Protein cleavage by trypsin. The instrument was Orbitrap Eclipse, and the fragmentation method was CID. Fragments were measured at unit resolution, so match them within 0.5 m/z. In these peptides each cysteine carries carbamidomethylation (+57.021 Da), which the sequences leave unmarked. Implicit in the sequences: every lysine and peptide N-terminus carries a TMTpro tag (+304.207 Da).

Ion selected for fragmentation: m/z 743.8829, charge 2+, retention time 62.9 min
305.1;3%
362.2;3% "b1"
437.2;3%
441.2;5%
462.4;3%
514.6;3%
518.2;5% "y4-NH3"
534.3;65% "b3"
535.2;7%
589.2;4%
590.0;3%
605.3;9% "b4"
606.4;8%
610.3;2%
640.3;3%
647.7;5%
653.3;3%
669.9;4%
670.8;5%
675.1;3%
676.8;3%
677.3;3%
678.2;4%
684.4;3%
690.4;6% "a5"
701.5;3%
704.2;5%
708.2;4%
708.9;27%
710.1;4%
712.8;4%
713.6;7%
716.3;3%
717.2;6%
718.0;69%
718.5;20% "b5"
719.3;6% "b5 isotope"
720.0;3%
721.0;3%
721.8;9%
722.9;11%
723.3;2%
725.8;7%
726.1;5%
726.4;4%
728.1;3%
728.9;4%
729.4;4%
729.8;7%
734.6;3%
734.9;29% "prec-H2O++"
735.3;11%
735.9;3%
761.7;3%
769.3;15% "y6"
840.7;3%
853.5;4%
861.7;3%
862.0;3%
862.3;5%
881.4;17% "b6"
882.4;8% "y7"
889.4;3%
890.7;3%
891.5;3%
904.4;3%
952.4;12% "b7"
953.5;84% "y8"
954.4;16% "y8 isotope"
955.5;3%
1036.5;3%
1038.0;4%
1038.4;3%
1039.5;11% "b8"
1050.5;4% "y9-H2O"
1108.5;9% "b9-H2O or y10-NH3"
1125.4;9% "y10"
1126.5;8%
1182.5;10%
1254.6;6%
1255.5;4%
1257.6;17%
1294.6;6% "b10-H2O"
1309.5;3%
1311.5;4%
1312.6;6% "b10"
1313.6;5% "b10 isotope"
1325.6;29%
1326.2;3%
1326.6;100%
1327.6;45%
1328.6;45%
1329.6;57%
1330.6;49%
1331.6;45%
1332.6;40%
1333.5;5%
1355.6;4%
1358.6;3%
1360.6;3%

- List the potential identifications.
  GGDAIYASSWR (confidence 0.99)

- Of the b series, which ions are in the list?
  b1, b3, b4, b5, b6, b7, b8 and b10.